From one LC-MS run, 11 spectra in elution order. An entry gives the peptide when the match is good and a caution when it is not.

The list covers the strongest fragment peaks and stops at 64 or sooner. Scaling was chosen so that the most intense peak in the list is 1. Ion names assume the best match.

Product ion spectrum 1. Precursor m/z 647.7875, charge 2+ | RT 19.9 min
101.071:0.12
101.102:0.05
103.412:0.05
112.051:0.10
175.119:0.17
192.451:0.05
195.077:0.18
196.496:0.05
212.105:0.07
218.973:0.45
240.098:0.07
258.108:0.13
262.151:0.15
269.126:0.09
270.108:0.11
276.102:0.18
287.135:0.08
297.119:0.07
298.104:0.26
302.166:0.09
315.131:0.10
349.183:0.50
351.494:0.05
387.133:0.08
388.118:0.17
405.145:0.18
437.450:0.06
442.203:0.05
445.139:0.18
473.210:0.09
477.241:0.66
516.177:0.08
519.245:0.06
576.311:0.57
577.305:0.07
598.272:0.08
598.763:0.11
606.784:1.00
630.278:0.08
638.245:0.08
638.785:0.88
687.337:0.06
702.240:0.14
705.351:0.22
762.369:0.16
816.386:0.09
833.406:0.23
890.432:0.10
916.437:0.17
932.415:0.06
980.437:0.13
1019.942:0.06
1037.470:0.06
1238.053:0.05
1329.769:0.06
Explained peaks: {"y1+": 175.119, "y2+": 262.151, "y3+": 349.183, "y4+": 477.241, "y5+": 576.311, "y6+": 762.369, "y7+": 890.432, "y8+": 1037.470, "b2+": 258.108, "b3+": 405.145, "b2-H2O+": 240.098, "b3-H2O+": 387.133, "b3-NH3+": 388.118, "b4-NH3+": 516.177, "b5-NH3+": 702.240, "a1+": 101.071, "precursor-H2O++": 638.785, "int(M(+15.99)Q)": 276.102, "int(QE(+57.02)-CO)": 287.135, "int(QE(+57.02)-H2O)": 297.119, "int(QE(+57.02))": 315.131}
Ranking:
#1 QEM(+15.99)QE(+57.02)VQSSR [about even, 45%]
#2 QE(+57.02)M(+15.99)QEVQSSR [less likely, 25%]
Too few site-determining ions to place the modification firmly.
Neutral mass: 1293.560 Da

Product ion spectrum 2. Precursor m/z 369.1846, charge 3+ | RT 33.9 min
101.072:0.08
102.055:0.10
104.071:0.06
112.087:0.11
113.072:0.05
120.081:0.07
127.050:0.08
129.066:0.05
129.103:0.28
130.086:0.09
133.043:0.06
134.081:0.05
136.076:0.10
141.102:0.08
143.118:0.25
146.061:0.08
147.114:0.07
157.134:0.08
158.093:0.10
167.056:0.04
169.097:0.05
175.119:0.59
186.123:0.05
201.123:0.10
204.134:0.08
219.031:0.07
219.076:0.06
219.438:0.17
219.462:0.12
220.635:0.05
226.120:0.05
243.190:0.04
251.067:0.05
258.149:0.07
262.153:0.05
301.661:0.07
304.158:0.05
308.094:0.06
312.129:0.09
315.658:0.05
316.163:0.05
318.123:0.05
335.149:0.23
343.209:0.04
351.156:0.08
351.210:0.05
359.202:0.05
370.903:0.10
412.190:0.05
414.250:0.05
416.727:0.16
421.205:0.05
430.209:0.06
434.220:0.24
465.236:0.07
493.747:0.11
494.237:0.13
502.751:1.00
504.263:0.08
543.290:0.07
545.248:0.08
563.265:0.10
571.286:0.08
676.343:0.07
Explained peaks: {"y1+": 175.119, "y2+": 335.149, "y3+": 434.220, "y4+": 563.265, "y5+": 676.343, "y5+++": 226.120, "y6++": 416.727, "b3+": 430.209, "b4+": 543.290, "y1-NH3+": 158.093, "y2-NH3+": 318.123, "y4-H2O+": 545.248, "y7-H2O++": 465.236, "b3-H2O+": 412.190, "imm. E": 102.055, "imm. R-NH3": 112.087, "imm. C(cam)": 133.043}
Ranking:
#1 (+57.02)-TDRLEVC(+57.02)R [about even, 50%]
#2 TD(+57.02)RLEVC(+57.02)R [about even, 40%]
Too few site-determining ions to place the modification firmly.
Protein match: Muscleblind-like protein 1 (MBNL1, Q9NR56); Neutral mass: 1104.532 Da

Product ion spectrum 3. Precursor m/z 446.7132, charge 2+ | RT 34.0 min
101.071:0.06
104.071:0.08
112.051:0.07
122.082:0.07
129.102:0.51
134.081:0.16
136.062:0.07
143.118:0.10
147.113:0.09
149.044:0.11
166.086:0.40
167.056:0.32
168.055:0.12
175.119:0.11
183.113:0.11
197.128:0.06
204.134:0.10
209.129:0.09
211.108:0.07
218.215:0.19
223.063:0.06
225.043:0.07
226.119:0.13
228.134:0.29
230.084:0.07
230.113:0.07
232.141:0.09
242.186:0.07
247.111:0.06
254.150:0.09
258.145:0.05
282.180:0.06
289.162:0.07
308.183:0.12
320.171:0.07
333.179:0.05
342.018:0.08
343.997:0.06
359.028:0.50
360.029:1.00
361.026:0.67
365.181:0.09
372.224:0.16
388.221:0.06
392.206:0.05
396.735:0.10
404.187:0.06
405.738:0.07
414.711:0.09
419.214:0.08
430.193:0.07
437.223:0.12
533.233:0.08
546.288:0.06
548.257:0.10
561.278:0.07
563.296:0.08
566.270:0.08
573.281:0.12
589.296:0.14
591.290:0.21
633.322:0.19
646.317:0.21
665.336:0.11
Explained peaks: {"y1+": 175.119, "y2+": 232.141, "y3+": 404.187, "y4+": 533.233, "y5+": 646.317, "b2+": 247.111, "b2-CH4SO+": 183.113}
Ranking:
#1 VM(+15.99)LED(+57.02)GR [less likely, 35%]
Neutral mass: 891.412 Da

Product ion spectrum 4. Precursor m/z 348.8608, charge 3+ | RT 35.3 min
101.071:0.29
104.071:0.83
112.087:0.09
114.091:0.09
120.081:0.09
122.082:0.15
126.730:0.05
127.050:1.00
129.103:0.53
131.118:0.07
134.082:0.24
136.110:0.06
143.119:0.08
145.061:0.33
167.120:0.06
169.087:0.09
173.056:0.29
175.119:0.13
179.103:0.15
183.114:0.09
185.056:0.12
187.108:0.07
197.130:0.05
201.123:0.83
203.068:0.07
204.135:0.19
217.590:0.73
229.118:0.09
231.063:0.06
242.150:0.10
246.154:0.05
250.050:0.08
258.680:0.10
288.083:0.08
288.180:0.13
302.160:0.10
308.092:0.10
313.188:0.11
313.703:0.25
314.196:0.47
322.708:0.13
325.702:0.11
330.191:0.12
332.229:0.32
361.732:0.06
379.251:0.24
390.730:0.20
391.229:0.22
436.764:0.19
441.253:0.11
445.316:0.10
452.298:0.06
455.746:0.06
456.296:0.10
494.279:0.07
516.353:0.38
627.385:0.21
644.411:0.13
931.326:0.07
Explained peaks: {"y1+": 204.135, "y2+": 332.229, "y3+": 445.316, "y4+": 516.353, "y4++": 258.680, "y5+": 644.411, "y5++": 322.708, "y6++": 379.251, "y7++": 436.764, "y8++": 494.279, "b2+": 173.056, "b3+": 288.083, "y1-NH3+": 187.108, "y5-NH3+": 627.385, "y5-NH3++": 314.196, "a2+": 145.061, "int(LQA)": 313.188, "imm. Q": 101.071}
Ranking:
#1 GDDLQAIKK(+57.02) [about even, 50%]
#2 GDDLQAIK(+57.02)K [less likely, 25%]
Too few site-determining ions to place the modification firmly.
Neutral mass: 1043.561 Da

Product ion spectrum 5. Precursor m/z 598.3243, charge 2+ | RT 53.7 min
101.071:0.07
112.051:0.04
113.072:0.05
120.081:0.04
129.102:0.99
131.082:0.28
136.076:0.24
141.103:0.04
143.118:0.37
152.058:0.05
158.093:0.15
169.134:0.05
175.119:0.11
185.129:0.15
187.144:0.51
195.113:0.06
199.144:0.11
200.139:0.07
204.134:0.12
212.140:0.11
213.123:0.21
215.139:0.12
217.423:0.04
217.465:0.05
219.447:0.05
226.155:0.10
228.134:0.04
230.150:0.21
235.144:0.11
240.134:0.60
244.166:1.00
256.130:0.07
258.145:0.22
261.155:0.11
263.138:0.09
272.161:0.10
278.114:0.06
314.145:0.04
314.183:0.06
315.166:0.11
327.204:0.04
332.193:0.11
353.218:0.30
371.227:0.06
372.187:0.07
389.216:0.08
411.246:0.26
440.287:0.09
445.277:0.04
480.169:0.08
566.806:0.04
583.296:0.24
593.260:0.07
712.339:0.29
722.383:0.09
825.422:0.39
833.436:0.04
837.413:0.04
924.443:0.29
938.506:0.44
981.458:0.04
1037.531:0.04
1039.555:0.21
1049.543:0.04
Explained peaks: {"y1+": 175.119, "y3+": 411.246, "y5+": 583.296, "y6+": 712.339, "y7+": 825.422, "y8+": 938.506, "y9+": 1039.555, "b2+": 258.145, "b3+": 371.227, "y1-NH3+": 158.093, "b2-H2O+": 240.134, "b3-H2O+": 353.218, "a1+": 129.102, "a2+": 230.150, "int(TL-CO)": 187.144, "int(TL)": 215.139}
Ranking:
#1 (+57.02)-VTLLEGDHVR [more likely than not, 80%]
Neutral mass: 1194.634 Da

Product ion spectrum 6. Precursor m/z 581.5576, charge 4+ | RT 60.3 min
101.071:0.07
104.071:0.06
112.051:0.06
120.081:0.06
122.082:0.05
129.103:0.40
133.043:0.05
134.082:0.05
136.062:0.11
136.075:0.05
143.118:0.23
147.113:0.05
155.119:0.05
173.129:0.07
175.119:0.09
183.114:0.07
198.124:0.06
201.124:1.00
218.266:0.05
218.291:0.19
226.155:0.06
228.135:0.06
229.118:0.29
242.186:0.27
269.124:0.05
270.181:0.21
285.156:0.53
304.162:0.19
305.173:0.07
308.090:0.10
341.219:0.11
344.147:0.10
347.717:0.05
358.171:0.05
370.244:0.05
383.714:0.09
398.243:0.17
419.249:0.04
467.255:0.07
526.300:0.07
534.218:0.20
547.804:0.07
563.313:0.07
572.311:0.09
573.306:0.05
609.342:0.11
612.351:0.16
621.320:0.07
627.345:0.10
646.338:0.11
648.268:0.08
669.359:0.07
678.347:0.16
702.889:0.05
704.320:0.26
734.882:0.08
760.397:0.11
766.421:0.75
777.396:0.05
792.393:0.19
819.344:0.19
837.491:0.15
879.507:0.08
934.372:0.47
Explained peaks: {"y1+": 147.113, "y5+": 612.351, "y7+": 837.491, "y7++": 419.249, "y10++": 547.804, "y11++": 621.320, "y12++": 678.347, "y13++": 734.882, "y14++": 792.393, "b2+": 270.181, "b3+": 341.219, "b4+": 398.243, "b5+": 526.300, "b6+": 627.345, "y2-H2O+": 226.155, "y12-CH4SO++": 646.338, "y13-CH4SO++": 702.889, "y14-CH4SO++": 760.397, "b6-H2O+": 609.342, "a1+": 129.103, "a2+": 242.186, "a4+": 370.244, "int(AGQT)": 358.171, "imm. Q": 101.071}
Ranking:
#1 (+57.02)-VLAGQTLDINM(+15.99)AGEPKPDRPK [more likely than not, 70%]
Neutral mass: 2322.201 Da

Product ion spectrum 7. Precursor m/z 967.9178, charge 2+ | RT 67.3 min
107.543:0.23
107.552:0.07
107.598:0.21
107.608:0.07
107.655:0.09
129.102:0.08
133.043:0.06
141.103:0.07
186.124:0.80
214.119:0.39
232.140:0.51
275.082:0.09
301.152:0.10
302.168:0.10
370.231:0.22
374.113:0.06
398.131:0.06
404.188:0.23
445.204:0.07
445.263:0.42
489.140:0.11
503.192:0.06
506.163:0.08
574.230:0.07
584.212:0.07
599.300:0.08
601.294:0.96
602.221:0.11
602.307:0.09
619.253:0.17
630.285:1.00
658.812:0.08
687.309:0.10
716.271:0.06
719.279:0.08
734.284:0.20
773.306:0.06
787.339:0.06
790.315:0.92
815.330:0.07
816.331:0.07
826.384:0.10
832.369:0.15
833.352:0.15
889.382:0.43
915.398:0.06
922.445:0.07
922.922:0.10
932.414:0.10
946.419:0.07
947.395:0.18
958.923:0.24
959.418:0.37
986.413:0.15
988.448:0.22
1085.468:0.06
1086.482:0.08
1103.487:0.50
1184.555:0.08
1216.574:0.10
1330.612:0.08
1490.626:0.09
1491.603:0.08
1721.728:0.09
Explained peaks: {"y2+": 232.140, "y4+": 404.188, "y6+": 630.285, "y7+": 790.315, "y8+": 889.382, "y9+": 988.448, "y10+": 1103.487, "y11+": 1216.574, "y12+": 1330.612, "y13+": 1490.626, "y16+": 1721.728, "b2+": 214.119, "b3+": 301.152, "b5+": 445.204, "b7+": 719.279, "b8+": 832.369, "b9+": 947.395, "y10-H2O+": 1085.468, "b8-NH3+": 815.330, "a2+": 186.124, "precursor-H2O++": 958.923, "precursor-NH3++": 959.418, "int(C(+57.02)N)": 275.082, "int(C(+57.02)NID)": 503.192, "imm. C(cam)": 133.043, "b8-NH3+ M+1": 816.331}
Ranking:
#1 (+57.02)-GVSGSC(+57.02)NIDVVC(+57.02)PEGDGR [more likely than not, 65%]
Neutral mass: 1933.821 Da

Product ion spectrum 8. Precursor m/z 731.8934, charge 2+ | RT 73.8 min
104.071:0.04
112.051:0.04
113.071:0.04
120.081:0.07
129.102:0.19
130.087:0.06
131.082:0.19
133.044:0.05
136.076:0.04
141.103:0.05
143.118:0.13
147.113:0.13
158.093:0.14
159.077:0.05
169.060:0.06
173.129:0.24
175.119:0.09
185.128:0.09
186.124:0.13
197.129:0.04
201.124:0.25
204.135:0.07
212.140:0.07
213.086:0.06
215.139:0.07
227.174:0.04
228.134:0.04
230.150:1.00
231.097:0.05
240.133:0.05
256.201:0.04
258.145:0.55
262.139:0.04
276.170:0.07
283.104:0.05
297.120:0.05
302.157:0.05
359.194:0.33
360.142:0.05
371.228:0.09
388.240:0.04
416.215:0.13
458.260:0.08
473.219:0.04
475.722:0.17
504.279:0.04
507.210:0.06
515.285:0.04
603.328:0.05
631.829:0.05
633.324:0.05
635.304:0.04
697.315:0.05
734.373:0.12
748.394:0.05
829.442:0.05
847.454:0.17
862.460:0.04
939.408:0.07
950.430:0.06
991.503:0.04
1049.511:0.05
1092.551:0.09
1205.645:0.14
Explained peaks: {"y1+": 147.113, "y2+": 262.139, "y3+": 359.194, "y4+": 458.260, "y7+": 862.460, "y8+": 991.503, "y9+": 1092.551, "y10+": 1205.645, "y10++": 603.328, "b1+": 159.077, "b2+": 258.145, "b3+": 371.228, "y1-H2O+": 129.102, "y1-NH3+": 130.087, "b2-H2O+": 240.133, "a1+": 131.082, "a2+": 230.150, "int(VP)": 197.129, "int(PD)": 213.086, "int(IT)": 215.139, "int(TE)": 231.097, "int(FK)": 276.170, "int(TEE)": 360.142, "int(EFKV)": 504.279, "int(TEEF)": 507.210, "imm. F": 120.081}
Ranking:
#1 (+57.02)-TVITEEFKVPDK [more likely than not, 80%]
Neutral mass: 1461.772 Da

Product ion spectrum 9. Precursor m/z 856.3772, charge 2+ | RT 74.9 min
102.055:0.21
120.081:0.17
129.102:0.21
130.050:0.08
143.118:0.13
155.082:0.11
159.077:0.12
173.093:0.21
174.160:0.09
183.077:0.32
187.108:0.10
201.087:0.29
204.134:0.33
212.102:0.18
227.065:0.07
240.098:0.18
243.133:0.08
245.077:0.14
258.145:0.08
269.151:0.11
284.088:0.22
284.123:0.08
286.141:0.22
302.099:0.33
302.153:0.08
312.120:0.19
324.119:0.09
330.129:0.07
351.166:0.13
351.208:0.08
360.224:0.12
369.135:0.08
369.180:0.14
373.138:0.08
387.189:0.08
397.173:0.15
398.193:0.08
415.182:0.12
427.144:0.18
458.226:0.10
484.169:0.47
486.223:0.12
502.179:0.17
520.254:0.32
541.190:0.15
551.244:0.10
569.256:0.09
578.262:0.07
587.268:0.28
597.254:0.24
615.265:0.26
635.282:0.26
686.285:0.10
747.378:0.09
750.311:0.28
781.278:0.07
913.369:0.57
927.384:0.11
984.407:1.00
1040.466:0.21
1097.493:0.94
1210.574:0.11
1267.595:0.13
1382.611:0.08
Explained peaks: -
Ranking: unidentified
Neutral mass: 1710.740 Da

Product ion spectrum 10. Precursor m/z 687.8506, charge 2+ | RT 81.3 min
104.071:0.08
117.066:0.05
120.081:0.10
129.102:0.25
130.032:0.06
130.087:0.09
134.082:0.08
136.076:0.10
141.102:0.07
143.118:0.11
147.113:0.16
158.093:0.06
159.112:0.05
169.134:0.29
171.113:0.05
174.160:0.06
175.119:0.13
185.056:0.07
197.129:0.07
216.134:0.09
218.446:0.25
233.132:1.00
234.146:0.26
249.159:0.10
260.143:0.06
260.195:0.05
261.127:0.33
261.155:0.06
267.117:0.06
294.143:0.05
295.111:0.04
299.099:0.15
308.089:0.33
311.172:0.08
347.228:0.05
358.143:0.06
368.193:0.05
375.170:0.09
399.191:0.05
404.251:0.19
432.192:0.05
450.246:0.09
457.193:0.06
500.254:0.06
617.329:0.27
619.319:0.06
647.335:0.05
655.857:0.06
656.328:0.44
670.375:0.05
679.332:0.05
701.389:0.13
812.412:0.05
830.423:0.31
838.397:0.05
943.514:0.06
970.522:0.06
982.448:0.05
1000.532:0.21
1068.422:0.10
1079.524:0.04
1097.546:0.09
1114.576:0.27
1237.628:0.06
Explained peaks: {"y1+": 147.113, "y2+": 234.146, "y3+": 347.228, "y4+": 404.251, "y7+": 701.389, "y8+": 830.423, "y9+": 943.514, "y10+": 1000.532, "y11+": 1114.576, "b2+": 261.127, "b3+": 375.170, "b4+": 432.192, "y1-H2O+": 129.102, "y1-NH3+": 130.087, "y2-H2O+": 216.134, "y8-H2O+": 812.412, "y11-NH3+": 1097.546, "b2-CH4SO+": 197.129, "b3-CH4SO+": 311.172, "b3-NH3+": 358.143, "b4-CH4SO+": 368.193, "a2+": 233.132, "precursor-CH4SO++": 655.857, "precursor-NH3++": 679.332, "int(GL-CO)": 143.118, "int(GL)": 171.113, "int(D(-18.01)S)": 185.056}
Ranking:
#1 M(+15.99)LNGLED(-18.01)SIGLSK [more likely than not, 70%]
#2 M(+15.99)LNGLEDS(-18.01)IGLSK [less likely, 20%]
Too few site-determining ions to place the modification firmly.
Protein match: Leucine-rich PPR motif-containing protein, mitochondrial (LRPPRC, P42704); Neutral mass: 1373.687 Da

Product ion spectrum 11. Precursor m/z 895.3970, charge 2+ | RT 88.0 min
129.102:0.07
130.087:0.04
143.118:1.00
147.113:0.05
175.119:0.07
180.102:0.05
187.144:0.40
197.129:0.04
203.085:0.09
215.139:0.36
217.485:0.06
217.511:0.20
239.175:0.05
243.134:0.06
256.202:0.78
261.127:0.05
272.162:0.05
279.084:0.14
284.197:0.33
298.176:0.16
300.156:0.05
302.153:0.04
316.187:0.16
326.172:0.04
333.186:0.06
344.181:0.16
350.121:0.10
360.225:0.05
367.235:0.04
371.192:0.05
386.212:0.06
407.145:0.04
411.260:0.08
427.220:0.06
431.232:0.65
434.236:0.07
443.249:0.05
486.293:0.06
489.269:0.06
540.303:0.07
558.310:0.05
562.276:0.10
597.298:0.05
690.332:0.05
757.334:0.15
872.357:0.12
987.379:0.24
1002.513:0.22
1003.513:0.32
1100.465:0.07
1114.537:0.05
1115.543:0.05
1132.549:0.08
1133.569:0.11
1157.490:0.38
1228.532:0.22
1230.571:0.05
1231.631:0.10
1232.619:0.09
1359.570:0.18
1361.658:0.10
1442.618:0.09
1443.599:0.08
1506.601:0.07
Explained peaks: {"y1+": 175.119, "y3+": 333.186, "y4+": 434.236, "y5+": 597.298, "y6+": 757.334, "y7+": 872.357, "y8+": 987.379, "y9+": 1100.465, "y10+": 1157.490, "y11+": 1228.532, "y12+": 1359.570, "y13+": 1506.601, "b2+": 284.197, "b3+": 431.232, "b4+": 562.276, "b6+": 690.332, "b3-CH4SO+": 367.235, "a1+": 143.118, "a2+": 256.202, "int(MA)": 203.085, "int(LM(+15.99))": 261.127, "int(M(+15.99)M)": 279.084, "int(M(+15.99)MA)": 350.121, "int(M(+15.99)MAG)": 407.145}
Ranking:
#1 (+57.02)-LLM(+15.99)MAGIDDC(+57.02)YTSAR [more likely than not, 70%]
Neutral mass: 1788.779 Da

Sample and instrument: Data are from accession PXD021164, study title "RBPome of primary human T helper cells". The material is from Homo sapiens. The study maps RNA-binding proteins (the RBPome) of primary T helper cells by UV crosslinking followed by oligo-dT RNA interactome capture and orthogonal organic phase separation. This human RNA interactome capture subset compares UV-crosslinked with non-crosslinked CD4+ T cell blasts cultured under TH0 conditions from separate donors, plus one induced regulatory T cell sample. Digestion enzyme: trypsin. The instrument was Q Exactive HF, and the fragmentation method was HCD.